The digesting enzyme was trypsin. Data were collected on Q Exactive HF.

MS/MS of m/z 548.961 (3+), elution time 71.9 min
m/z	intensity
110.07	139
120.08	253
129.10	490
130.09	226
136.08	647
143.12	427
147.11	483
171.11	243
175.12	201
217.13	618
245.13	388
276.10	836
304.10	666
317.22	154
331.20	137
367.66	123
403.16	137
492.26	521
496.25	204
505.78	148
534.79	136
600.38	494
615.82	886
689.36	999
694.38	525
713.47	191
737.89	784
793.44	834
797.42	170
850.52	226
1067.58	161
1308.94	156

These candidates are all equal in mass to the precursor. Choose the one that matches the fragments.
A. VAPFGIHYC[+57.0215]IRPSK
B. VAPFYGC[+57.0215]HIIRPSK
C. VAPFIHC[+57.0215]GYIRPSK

Pick B, VAPFYGC[+57.0215]HIIRPSK. Counting the matched b and y ions gives 7 for A, 11 for B and 7 for C.

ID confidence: 0.99
Peak annotations: H immonium 110.07, F immonium 120.08, y1-H2O 129.10, y1-NH3 130.09, Y immonium 136.08, a2 143.12, y1 147.11, b2 171.11, PF-CO internal 217.13, PF internal 245.13, y3 331.20, y12³⁺ 492.26, y8²⁺ 505.78, y5 600.38, y10²⁺ 615.82, y11²⁺ 689.36, y6 713.47, y12²⁺ 737.89, y7 850.52, y9 1067.58